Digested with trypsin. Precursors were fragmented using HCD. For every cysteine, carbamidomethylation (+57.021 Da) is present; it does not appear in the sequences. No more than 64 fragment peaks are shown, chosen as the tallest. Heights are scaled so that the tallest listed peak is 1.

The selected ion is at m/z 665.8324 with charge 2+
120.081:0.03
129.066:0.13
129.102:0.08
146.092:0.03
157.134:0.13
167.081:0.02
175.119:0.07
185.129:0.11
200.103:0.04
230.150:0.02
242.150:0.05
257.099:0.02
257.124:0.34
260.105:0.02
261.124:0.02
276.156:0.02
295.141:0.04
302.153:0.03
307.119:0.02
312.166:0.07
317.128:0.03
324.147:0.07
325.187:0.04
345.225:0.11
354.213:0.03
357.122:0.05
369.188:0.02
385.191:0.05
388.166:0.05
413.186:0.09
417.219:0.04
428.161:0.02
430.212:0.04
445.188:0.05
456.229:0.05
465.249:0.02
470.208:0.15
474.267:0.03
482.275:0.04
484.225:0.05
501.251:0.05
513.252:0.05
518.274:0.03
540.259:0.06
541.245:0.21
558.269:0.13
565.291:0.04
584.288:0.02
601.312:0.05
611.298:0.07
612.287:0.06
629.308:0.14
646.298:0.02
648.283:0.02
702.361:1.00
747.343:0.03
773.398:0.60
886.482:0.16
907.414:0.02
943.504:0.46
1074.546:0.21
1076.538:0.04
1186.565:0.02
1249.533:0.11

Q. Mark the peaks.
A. y6 702.361; y7 773.398; y9 943.504; b3 257.124; y10 1074.546; b6-NH3 541.245; y8 886.482; b7 629.308; internal-LA-CO 157.134; b2 129.066; b6 558.269; internal-LA 185.129; y3 345.225; y1 175.119; b7-H2O 611.298; b6-H2O 540.259; b7-NH3 612.287; a7 601.312; b4 388.166; internal-GLA 242.150; b5 445.188; internal-QMGL 430.212; internal-AQ 200.103; internal-MGL 302.153; internal-QMG 317.128; y4 474.267; internal-QM 260.105; b5-NH3 428.161

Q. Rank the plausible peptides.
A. {"GAQMGLAPMEGIR": 0.99}

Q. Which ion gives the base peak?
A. m/z 702.361 represents y6, namely the last 6 residues (PMEGIR), charge 1+.

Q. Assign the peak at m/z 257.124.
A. m/z 257.124 = b3; the first 3 residues (GAQ), charge 1+.

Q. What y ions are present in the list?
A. y1, y3, y4, y6, y7, y8, y9 and y10.